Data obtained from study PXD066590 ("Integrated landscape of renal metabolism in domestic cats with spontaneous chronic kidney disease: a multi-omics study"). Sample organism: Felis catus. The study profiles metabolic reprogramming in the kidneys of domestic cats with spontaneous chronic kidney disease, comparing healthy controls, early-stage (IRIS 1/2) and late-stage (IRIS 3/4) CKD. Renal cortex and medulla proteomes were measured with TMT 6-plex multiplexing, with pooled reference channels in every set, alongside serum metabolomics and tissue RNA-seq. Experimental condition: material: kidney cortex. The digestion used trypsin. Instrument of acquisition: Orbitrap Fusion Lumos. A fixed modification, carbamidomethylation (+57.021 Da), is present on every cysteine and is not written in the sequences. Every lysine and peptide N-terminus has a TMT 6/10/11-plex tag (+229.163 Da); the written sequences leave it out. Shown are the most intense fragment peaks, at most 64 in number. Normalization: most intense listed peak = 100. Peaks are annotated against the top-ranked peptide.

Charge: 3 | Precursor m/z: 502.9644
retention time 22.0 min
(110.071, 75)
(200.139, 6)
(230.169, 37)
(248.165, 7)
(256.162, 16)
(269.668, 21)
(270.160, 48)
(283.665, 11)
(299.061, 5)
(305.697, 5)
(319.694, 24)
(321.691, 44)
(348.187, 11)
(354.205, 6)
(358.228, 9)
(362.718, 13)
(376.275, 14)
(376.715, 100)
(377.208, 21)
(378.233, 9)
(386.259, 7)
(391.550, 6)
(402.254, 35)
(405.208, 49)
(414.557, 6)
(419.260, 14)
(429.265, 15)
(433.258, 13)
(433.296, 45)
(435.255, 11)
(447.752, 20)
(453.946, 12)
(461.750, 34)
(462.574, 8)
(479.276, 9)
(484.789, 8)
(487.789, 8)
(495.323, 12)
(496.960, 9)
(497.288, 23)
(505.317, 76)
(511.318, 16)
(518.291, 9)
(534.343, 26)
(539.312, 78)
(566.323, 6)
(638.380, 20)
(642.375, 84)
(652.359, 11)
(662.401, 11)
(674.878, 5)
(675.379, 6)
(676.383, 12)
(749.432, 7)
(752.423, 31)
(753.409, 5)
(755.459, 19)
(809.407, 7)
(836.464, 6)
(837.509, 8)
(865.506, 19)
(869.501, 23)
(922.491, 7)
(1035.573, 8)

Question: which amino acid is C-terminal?
Glutamate, symbol E.

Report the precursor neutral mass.
Take the m/z, subtract 1.00728, multiply what remains by 3, and you get 1505.871 Da.

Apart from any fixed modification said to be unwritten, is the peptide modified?
No, none.

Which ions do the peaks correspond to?
immonium H = 110.071, intact tag = 230.169, b3^2 = 270.160, b4^2 = 319.694, y3^2 = 321.691, b5^2 = 376.715, y4^2 = 378.233, b2 = 402.254, b6^2 = 433.258, y5^2 = 435.255, y6^2 = 484.789, int(HK) = 495.323, precursor-H2O^3 = 496.960, precursor-NH3^3 = 497.288, y2 = 505.317, a3 = 511.318, b3 = 539.312, b4 = 638.380, y3 = 642.375, b5 = 752.423, y4 = 755.459, a6 = 837.509, b6 = 865.506, y5 = 869.501

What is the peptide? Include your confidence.
TAHVNIHKE (very strong, 99%)